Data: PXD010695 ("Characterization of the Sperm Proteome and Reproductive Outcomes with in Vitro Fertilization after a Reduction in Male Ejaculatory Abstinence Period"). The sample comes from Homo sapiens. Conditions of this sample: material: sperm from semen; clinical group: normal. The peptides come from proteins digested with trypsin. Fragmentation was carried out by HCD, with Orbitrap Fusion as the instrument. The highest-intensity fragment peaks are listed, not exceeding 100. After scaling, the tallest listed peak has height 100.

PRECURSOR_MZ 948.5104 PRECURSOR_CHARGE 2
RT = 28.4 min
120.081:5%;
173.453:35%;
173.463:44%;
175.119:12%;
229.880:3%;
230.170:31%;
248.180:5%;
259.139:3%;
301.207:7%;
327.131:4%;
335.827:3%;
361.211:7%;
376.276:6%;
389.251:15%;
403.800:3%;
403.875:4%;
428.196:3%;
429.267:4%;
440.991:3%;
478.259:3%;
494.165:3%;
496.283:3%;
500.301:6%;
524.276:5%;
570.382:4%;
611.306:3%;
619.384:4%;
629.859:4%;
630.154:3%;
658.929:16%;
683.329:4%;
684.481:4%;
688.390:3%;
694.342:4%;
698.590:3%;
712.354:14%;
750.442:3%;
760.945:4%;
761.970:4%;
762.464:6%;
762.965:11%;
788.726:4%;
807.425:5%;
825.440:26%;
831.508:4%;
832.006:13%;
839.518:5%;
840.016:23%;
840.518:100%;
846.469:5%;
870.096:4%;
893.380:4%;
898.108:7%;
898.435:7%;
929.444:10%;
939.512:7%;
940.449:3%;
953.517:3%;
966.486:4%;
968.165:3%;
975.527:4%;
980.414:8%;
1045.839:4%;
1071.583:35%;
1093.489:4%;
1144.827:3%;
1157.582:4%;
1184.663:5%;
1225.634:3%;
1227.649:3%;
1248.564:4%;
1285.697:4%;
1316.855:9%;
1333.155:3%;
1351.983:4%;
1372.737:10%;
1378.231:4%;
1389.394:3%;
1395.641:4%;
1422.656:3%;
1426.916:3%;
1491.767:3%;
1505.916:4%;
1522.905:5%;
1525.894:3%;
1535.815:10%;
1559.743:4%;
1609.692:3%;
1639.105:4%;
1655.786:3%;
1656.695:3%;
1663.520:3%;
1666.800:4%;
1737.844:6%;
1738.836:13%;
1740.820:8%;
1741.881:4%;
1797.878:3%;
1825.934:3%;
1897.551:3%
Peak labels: y(10) 1071.583, cleaved tag 230.170, b(5) 825.440, y(3) 389.251, b(4) 712.354, y(1) 175.119, y(13) 1372.737, y(14) 1535.815, b(1) 361.211, p-H2O²⁺ 939.512, b(5)-H2O 807.425, b(2) 524.276, y(8) 846.469, y(11) 1184.663, b(4)-H2O 694.342, y(12) 1285.697, y(6) 688.390, a(2) 496.283, y(2)-NH3 259.139, b(3) 611.306
Hits:
  [+229.1629]-MYSTIPQASALDLTR: very strong
Mods: a TMT 6/10/11-plex tag on the N-terminus | Precursor mass error: +2.0 ppm | Share of listed intensity explained: 27% | From protein: Importin-13 (IPO13, O94829) | Location: 734-748 | Taxon: Homo sapiens | Residues the ladder does not order: P6-Q7, A8-S9, A10-D12, L13-T14